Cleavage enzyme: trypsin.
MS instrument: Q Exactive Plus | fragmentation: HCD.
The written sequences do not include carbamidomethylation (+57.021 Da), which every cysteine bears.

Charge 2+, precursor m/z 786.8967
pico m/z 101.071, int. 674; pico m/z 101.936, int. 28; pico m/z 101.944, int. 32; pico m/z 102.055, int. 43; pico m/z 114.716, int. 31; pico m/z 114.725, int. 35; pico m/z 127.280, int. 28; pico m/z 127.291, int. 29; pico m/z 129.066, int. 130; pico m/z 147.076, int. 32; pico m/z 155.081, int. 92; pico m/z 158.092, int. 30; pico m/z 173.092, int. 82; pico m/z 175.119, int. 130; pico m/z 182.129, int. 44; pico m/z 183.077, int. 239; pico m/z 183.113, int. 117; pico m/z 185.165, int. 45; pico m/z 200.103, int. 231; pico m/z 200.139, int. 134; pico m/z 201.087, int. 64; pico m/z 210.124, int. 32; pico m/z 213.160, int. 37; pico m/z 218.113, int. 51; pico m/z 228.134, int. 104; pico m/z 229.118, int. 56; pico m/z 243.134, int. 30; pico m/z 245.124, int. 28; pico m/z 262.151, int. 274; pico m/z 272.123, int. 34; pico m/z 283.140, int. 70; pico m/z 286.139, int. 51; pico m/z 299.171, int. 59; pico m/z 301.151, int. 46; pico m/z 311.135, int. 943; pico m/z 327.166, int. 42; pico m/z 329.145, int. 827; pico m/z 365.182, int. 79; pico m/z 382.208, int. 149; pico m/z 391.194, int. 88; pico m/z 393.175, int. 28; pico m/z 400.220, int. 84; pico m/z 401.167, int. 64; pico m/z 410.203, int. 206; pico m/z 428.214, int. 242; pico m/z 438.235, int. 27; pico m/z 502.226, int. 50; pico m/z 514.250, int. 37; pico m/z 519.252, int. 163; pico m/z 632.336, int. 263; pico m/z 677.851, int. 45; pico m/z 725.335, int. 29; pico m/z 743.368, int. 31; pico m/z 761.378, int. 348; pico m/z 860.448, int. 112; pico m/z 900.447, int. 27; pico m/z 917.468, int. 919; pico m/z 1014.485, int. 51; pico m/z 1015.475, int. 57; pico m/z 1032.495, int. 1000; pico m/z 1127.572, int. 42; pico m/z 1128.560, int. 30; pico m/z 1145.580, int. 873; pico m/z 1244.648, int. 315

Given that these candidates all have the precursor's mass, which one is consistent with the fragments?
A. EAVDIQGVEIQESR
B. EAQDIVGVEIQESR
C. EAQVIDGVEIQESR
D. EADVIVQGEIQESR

Select C (EAQVIDGVEIQESR). Matching b and y ions: 9 for A, 11 for B, 14 for C and 7 for D.

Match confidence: near certain
Peak annotations: 101.071 immonium Q; 102.055 a1; 158.092 y1-17; 173.092 a2; 175.119 y1; 183.077 b2-18; 185.165 internal-VI-28; 200.103 internal-AQ; 200.139 internal-QV-28; 201.087 b2; 213.160 internal-VI; 228.134 internal-QV; 229.118 internal-ID; 243.134 internal-EI; 245.124 y2-17; 262.151 y2; 272.123 internal-DGV; 286.139 internal-IDG; 299.171 internal-AQV; 301.151 a3; 311.135 b3-18; 329.145 b3; 391.194 y3; 400.220 a4; 401.167 internal-DGVE; 410.203 b4-18; 428.214 b4; 502.226 y4-17; 519.252 y4; 632.336 y5; 677.851 y12-18(2+); 743.368 y6-18; 761.378 y6; 860.448 y7; 900.447 y8-17; 917.468 y8; 1014.485 y9-18; 1015.475 y9-17; 1032.495 y9; 1127.572 y10-18; 1128.560 y10-17; 1145.580 y10; 1244.648 y11